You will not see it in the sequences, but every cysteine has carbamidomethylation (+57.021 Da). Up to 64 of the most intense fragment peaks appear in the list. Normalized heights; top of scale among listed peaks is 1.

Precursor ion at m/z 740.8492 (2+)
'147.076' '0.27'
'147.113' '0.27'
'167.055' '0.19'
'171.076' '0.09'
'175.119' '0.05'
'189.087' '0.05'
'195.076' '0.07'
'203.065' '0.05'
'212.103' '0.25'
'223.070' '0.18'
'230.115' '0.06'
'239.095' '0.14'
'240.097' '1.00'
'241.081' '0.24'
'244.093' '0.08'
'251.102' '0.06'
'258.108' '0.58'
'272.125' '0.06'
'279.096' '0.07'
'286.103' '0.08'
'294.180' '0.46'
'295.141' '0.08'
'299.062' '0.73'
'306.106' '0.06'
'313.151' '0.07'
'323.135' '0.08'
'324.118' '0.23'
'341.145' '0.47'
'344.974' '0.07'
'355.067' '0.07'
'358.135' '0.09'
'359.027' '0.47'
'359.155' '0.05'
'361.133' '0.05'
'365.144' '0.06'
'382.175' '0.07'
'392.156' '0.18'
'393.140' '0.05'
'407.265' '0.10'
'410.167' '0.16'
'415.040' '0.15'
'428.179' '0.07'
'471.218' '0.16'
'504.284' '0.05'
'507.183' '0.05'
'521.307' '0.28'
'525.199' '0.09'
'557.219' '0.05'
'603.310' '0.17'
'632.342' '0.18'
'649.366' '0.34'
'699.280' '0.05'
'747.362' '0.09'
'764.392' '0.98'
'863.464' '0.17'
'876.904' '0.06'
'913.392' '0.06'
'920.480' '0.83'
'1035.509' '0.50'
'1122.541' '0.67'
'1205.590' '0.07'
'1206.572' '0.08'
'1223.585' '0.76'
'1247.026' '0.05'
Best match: EQTSDGVDQNLFK
Confidence: 99%
Other candidates: -
Precursor mass error: -0.2 ppm; Bond coverage: 11 of 12; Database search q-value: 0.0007; Observed mass: 1479.684 Da
Ion assignments: 147.113 (y1); 171.076 (int(TS-H2O)); 189.087 (int(TS)); 203.065 (int(SD)); 230.115 (a2); 240.097 (b2-H2O); 241.081 (b2-NH3); 244.093 (int(DQ)); 258.108 (b2); 272.125 (int(DGV)); 294.180 (y2); 341.145 (b3-H2O); 358.135 (int(DQN)); 359.155 (b3); 361.133 (int(TSDG)); 407.265 (y3); 428.179 (b4-H2O); 471.218 (int(DQNL)); 504.284 (y4-NH3); 521.307 (y4); 632.342 (y5-NH3); 649.366 (y5); 747.362 (y6-NH3); 764.392 (y6); 863.464 (y7); 920.480 (y8); 1035.509 (y9); 1122.541 (y10); 1206.572 (y11-NH3); 1223.585 (y11)

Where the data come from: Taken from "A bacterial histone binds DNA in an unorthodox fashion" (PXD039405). Experimental condition: organism: Bdellovibrio bacteriovorus; material: cells; extract: whole cell extract; method: Q Exactive, HCD, 120 min gradient. Digestion enzyme: trypsin. The method of fragmentation was HCD.